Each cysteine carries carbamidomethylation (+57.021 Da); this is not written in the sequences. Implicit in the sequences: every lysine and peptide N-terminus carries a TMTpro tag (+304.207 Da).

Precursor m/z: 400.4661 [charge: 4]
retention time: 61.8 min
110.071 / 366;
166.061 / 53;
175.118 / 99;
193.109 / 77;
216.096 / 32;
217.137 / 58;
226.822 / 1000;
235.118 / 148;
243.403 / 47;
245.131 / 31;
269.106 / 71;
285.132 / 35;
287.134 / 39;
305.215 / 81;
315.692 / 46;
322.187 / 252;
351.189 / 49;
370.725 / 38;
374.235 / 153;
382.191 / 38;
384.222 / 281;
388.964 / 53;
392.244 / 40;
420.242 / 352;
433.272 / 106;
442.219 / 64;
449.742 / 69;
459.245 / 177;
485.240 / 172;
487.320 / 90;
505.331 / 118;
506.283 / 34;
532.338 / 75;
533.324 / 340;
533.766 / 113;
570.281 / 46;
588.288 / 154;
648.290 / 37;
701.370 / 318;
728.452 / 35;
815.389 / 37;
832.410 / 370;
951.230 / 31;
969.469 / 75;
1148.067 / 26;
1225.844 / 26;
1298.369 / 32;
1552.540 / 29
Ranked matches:
1) S(+27.99)IPHMLEHFR (more likely than not)
Ion assignments: y6 at 832.410; imm. H at 110.071; b1 at 420.242; b2 at 533.324; y5 at 701.370; b4²⁺ at 384.222; y2 at 322.187; y3 at 459.245; y7²⁺ at 485.240; y4 at 588.288; int. PH at 235.118; a2 at 505.331; y8²⁺ at 533.766; y1 at 175.118; cleaved tag at 305.215; y7 at 969.469; int. HM at 269.106; b5²⁺ at 449.742; y3-NH3 at 442.219; int. ML-CO at 217.137; y5²⁺ at 351.189; y4-H2O at 570.281; a1 at 392.244; int. HML at 382.191; y6-NH3 at 815.389; int. HF at 285.132; b6²⁺ at 506.283; int. ML at 245.131

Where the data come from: Enzyme: trypsin. Measured on Orbitrap Fusion Lumos.